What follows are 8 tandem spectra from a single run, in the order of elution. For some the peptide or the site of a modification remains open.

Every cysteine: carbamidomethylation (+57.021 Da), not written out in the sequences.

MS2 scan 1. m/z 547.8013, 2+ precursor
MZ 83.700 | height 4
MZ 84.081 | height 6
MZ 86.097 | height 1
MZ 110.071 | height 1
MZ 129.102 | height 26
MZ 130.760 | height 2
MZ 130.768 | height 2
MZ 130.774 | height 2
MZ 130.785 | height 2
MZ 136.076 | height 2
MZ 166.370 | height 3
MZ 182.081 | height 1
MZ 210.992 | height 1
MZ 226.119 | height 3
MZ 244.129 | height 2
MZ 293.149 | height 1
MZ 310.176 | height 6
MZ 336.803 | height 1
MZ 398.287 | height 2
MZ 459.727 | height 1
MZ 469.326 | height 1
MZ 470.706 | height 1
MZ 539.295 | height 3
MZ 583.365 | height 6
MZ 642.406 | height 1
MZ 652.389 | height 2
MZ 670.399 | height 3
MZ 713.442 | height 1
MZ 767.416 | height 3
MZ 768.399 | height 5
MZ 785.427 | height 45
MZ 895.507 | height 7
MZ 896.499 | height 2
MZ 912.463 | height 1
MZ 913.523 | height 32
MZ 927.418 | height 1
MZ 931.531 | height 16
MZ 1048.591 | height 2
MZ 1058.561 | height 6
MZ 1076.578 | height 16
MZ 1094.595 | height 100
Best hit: RKIANSDKY (prob. 0.99)
Calculated monoisotopic mass: 1093.5880 Da
Bond coverage: 6 of 8
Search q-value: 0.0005
Assigned peaks:
mz,ion
182.08,y1
310.18,y2
398.29,b3
469.33,b4
583.37,b5
670.40,b6
785.43,b7
913.52,b8
293.15,y2-NH3
652.39,b6-H2O
767.42,b7-H2O
768.40,b7-NH3
895.51,b8-H2O
896.50,b8-NH3
642.41,a6
1094.60,precursor
84.08,K-NH3 immonium
86.10,L/I immonium
136.08,Y immonium

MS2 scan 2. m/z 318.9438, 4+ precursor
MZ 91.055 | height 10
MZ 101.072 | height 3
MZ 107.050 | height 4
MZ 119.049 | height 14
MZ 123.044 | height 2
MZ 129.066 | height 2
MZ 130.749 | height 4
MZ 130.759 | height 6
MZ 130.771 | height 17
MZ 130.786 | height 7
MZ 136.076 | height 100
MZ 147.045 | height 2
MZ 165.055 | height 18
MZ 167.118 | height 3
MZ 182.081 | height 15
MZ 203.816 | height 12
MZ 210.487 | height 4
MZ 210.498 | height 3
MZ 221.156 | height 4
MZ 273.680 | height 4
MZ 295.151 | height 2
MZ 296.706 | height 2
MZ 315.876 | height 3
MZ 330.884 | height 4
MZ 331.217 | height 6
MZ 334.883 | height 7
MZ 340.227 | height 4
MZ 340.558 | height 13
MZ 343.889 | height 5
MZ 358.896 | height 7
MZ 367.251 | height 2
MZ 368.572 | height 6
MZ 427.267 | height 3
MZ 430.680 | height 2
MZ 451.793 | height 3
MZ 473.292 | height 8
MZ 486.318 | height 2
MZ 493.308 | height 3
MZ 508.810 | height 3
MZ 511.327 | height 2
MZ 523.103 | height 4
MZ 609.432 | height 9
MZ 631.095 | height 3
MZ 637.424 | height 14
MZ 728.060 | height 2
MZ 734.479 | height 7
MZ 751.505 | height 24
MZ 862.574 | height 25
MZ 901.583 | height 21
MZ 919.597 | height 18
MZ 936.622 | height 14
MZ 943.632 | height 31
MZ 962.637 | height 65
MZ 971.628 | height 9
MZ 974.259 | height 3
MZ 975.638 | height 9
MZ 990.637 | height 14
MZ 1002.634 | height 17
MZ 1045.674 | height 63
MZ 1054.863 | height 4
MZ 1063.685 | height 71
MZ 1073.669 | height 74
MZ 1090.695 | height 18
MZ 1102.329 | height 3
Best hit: RKRPVPKGATY (prob. 0.99)
Calculated monoisotopic mass: 1271.7462 Da
Bond coverage: 7 of 10
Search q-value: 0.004
Assigned peaks:
mz,ion
182.08,y1
221.16,b3^2
637.42,b5
734.48,b6
862.57,b7
919.60,b8
990.64,b9
330.88,b9^3
901.58,b8-H2O
451.79,b8-NH3^2
1073.67,b10-H2O
609.43,a5
962.64,a9
136.08,Y immonium

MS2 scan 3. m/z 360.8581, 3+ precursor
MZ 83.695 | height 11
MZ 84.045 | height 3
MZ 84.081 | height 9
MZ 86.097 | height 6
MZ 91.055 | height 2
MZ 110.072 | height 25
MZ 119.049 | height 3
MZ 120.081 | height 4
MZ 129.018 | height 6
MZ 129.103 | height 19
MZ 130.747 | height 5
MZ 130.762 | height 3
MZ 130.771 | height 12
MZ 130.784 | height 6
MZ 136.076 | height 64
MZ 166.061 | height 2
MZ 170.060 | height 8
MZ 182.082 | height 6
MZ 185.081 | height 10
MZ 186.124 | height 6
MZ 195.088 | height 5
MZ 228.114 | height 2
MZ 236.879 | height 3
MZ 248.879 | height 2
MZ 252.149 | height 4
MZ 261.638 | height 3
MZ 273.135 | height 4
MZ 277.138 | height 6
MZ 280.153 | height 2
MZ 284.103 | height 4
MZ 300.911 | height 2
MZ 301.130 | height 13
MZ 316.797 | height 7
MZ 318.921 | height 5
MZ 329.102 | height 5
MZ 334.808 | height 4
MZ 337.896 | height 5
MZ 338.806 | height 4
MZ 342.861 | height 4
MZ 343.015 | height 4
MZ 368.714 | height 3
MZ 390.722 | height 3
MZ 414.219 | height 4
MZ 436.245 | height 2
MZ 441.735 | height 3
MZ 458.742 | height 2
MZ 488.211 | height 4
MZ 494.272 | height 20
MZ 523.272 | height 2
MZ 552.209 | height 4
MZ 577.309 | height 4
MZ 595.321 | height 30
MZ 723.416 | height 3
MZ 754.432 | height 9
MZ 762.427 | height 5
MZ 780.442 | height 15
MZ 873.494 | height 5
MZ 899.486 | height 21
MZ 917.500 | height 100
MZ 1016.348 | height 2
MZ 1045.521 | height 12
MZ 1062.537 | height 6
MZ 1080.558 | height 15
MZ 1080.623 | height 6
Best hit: YHGKTGRVY (prob. 0.99)
Calculated monoisotopic mass: 1079.5512 Da
Bond coverage: 6 of 8
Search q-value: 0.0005
Assigned peaks:
mz,ion
182.08,y1
494.27,y4
595.32,y5
723.42,y6
780.44,y7
390.72,y7^2
917.50,y8
301.13,b2
899.49,b8
577.31,y5-H2O
762.43,y7-H2O
441.74,b8-NH3^2
273.14,a2
1080.56,precursor
186.12,internal GK
195.09,internal HG
84.08,K-NH3 immonium
110.07,H immonium
136.08,Y immonium

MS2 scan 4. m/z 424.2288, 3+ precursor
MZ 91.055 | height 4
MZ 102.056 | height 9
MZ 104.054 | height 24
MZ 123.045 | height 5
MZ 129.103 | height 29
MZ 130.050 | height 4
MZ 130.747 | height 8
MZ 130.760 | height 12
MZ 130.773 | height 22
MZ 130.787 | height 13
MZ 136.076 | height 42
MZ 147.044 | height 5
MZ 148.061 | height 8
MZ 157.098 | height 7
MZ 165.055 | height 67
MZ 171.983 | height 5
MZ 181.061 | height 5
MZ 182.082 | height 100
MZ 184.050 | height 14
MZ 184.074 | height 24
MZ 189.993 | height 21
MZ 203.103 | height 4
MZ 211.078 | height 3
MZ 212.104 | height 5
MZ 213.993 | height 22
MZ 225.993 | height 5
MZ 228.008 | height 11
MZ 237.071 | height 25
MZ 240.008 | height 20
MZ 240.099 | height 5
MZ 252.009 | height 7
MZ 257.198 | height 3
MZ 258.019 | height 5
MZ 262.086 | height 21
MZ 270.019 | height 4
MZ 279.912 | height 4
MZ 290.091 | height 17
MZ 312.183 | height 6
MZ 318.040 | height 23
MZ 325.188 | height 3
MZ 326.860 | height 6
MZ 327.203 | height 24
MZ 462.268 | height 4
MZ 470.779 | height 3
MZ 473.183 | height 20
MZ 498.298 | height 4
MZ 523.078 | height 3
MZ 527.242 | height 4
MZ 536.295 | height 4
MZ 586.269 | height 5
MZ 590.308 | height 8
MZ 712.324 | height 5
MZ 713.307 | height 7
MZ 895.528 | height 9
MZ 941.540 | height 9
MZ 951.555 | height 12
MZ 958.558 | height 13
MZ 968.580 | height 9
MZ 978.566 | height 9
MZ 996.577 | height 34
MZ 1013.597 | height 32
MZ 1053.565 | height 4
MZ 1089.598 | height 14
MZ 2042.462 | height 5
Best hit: KKLEKETTMY (prob. 0.90)
Calculated monoisotopic mass: 1269.6639 Da
Bond coverage: 3 of 9
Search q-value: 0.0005
Assigned peaks:
mz,ion
182.08,y1
257.20,b2
129.10,b2^2
958.56,b8
1089.60,b9
941.54,b8-NH3
470.78,b8-H2O^2
536.30,b9-H2O^2
102.06,E immonium
104.05,M immonium
136.08,Y immonium

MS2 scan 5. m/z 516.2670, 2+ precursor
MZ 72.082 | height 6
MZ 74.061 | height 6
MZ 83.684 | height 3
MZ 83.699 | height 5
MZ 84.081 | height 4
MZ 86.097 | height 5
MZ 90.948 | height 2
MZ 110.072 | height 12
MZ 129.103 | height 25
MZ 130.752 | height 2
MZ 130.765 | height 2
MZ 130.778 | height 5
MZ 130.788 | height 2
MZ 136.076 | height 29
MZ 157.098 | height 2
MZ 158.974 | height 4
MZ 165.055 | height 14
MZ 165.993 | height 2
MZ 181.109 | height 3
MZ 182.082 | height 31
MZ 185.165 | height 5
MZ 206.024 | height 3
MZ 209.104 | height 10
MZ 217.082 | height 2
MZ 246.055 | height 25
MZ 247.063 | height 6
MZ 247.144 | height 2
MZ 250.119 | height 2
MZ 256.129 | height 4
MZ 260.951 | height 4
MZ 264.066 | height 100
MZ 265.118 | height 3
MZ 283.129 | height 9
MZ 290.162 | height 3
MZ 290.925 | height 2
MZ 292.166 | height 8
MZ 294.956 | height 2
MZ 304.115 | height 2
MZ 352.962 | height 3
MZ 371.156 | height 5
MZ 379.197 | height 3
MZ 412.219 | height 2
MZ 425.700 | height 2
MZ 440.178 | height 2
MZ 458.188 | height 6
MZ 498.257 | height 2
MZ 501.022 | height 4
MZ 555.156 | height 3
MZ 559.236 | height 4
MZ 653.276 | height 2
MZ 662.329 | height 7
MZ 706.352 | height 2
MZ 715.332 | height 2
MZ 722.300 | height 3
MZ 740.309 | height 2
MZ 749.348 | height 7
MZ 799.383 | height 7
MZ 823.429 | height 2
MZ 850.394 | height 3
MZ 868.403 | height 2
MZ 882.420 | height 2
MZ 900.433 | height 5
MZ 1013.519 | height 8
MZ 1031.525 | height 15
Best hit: HAVGPEAHTI (prob. 0.90)
Calculated monoisotopic mass: 1030.5196 Da
Bond coverage: 4 of 9
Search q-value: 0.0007
Assigned peaks:
mz,ion
823.43,y8
412.22,y8^2
209.10,b2
662.33,b7
799.38,b8
900.43,b9
706.35,y7-H2O
290.16,b3-H2O
882.42,b9-H2O
181.11,a2
1031.53,precursor
72.08,V immonium
74.06,T immonium
86.10,L/I immonium
110.07,H immonium
Likely also present: YKSPASDTY (2+, m/z 516.24): y1 182.08, y2 283.13, b2 292.17, b3 379.20, y6 653.28, y7 740.31, b7 749.35, b8 850.39, y8 868.40

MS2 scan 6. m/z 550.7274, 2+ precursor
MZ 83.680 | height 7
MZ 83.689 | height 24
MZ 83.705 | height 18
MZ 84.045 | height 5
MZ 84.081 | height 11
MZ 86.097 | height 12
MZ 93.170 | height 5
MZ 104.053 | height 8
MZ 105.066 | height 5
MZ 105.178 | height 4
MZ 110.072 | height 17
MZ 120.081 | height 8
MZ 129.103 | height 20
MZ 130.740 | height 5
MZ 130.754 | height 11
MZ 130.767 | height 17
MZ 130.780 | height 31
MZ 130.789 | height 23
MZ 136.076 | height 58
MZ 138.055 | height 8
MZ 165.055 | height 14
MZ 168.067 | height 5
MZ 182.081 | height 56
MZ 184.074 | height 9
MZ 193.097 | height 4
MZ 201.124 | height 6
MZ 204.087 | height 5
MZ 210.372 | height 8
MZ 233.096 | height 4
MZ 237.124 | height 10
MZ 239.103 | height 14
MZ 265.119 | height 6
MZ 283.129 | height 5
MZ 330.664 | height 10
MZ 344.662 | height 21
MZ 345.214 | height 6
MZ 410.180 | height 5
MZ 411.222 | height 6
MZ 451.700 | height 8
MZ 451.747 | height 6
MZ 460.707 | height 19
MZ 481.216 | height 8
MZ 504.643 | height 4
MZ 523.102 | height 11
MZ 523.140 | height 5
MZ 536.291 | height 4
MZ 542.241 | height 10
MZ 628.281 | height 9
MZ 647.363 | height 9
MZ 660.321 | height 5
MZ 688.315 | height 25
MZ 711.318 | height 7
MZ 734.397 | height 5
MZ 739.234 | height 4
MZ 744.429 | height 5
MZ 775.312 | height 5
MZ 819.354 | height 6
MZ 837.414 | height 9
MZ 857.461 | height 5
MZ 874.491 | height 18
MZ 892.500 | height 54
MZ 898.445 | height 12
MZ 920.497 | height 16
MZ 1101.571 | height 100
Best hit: SQHQFM(ox)SGY (prob. 0.99)
Calculated monoisotopic mass: 1099.4393 Da
Bond coverage: 4 of 8
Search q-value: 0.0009
Assigned peaks:
mz,ion
182.08,y1
239.10,y2
481.22,b4
628.28,b5
711.32,b6-CH4SO
84.05,Q-NH3 immonium
104.05,M immonium
110.07,H immonium
120.08,F immonium
136.08,Y immonium

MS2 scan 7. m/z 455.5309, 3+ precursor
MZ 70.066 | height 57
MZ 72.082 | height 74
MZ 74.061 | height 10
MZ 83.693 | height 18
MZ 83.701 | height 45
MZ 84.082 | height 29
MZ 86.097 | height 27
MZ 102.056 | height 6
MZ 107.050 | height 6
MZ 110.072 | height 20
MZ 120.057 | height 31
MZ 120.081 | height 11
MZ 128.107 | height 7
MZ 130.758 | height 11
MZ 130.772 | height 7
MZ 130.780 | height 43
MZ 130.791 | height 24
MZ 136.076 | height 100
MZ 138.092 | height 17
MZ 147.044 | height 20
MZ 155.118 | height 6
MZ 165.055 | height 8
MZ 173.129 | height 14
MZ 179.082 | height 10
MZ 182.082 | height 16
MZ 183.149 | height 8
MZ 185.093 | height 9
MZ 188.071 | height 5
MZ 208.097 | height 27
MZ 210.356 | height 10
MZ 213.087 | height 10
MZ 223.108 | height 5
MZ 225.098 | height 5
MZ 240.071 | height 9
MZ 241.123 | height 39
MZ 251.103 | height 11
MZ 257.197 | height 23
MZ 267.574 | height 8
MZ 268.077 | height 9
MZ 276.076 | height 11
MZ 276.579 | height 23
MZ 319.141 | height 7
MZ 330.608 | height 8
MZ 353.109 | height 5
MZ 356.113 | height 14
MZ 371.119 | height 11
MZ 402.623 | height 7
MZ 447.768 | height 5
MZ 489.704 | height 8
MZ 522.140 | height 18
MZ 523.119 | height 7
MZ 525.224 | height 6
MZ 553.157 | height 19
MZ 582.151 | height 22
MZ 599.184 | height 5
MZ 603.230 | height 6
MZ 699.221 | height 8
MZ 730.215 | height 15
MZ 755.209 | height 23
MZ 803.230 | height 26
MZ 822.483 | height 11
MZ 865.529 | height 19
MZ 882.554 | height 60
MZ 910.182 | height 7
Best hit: unidentified

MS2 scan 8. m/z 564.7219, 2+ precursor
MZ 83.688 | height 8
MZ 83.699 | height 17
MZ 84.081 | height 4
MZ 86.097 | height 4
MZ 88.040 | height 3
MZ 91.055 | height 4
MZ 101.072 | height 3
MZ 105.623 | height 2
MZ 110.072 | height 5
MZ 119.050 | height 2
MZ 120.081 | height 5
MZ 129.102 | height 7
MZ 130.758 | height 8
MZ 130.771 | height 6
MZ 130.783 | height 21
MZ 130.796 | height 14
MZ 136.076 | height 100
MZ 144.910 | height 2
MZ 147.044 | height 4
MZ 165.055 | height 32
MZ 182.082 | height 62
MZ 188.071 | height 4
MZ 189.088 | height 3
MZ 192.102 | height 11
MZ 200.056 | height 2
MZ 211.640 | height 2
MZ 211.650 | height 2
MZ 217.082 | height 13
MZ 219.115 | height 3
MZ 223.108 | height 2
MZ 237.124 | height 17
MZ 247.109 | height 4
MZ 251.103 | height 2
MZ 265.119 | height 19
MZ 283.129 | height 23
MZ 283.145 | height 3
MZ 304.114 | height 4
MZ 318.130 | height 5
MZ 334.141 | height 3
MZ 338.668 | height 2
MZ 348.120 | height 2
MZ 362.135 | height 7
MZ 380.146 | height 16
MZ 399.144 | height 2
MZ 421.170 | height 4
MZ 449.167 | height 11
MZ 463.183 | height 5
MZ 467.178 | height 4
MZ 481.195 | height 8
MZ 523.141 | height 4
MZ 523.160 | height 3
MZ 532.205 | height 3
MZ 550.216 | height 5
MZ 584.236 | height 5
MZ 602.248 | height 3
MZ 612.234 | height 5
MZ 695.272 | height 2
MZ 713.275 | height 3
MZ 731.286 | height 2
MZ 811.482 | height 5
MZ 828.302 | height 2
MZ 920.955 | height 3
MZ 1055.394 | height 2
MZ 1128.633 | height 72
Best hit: YTDSYTDTY (prob. 0.99)
Calculated monoisotopic mass: 1127.4295 Da
Bond coverage: 6 of 8
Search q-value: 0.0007
Assigned peaks:
mz,ion
182.08,y1
283.13,y2
265.12,b2
380.15,b3
467.18,b4
731.29,b6
481.20,y4-H2O
247.11,b2-H2O
362.14,b3-H2O
449.17,b4-H2O
612.23,b5-H2O
713.28,b6-H2O
828.30,b7-H2O
237.12,a2
189.09,internal TD-CO
217.08,internal TD
223.11,internal SY-CO
251.10,internal SY
304.11,internal TDS
318.13,internal TDT
88.04,D immonium
136.08,Y immonium

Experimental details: The sample originates from Homo sapiens. Data were acquired on peptides that had not been treated with a protease. The instrument used was Q Exactive HF.